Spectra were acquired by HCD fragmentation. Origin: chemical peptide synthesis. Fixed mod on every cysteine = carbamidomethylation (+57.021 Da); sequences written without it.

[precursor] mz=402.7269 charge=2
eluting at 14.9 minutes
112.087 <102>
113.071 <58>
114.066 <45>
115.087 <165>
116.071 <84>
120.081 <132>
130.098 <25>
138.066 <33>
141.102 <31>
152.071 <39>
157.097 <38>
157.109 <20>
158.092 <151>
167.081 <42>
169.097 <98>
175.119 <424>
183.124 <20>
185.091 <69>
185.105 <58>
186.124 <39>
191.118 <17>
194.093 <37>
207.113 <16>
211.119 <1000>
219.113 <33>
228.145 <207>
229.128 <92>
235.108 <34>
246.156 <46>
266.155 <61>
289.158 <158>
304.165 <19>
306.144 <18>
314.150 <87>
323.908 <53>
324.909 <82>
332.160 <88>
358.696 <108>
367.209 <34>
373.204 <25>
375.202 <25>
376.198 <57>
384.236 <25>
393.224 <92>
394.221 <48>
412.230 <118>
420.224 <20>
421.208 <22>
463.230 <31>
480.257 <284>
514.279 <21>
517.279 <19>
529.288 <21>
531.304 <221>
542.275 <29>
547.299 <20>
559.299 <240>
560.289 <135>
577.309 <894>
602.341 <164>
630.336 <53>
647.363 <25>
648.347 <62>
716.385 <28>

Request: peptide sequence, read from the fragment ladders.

For precursor m/z 402.7269 and charge 2+: neutral mass 803.439 Da.

From a start of water plus a proton (19.018), the y ions read from the C-terminal end:
y1 175.119: +156.101 = R
y2 246.156: +71.037 = A
y3 393.224: +147.068 = F
y4 480.257: +87.033 = S
y5 577.309: +97.052 = P
Gap between the last y ion and the whole peptide (MH+): 227.14 = possibly A + R, or L/I + N, or Q + V (order not shown)

Here is the b series, read from the N-terminus and starting from a proton (1.007):
b2 228.145: +227.138 = possibly A + R, or L/I + N, or Q + V (order not shown)
b4 412.230: +184.085 = possibly P + S (order not shown)
b5 559.299: +147.069 = F
b6 630.336: +71.037 = A
Last b ion to MH+ minus water: 156.10 = R

The steps fix <227.138>PSFAR, where a mass stands for residues that they leave open.

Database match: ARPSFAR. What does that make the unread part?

227.138 = AR (calculated 227.138)
Total: 803.440 Da calculated, 803.439 Da from the precursor.

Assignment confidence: 0.99
Peaks accounted for: Imm-R-NH3 112.09; Imm-F 120.08; PS-CO internal 157.10; y1-H2O 157.11; y1-NH3 158.09; PS-H2O internal 167.08; y1 175.12; PS internal 185.09; FA-CO internal 191.12; SF-CO internal 207.11; b2-NH3 211.12; FA internal 219.11; b2 228.15; y2-NH3 229.13; SF internal 235.11; y2 246.16; y5(2+) 289.16; SFA internal 306.14; PSF-H2O internal 314.15; PSF internal 332.16; y6-NH3(2+) 358.70; y6(2+) 367.21; y3-NH3 376.20; a4 384.24; y3 393.22; b4 412.23; y4-NH3 463.23; y4 480.26; a5 531.30; b5-NH3 542.28; b5 559.30; y5-NH3 560.29; y5 577.31; a6 602.34; b6 630.34; y6-NH3 716.39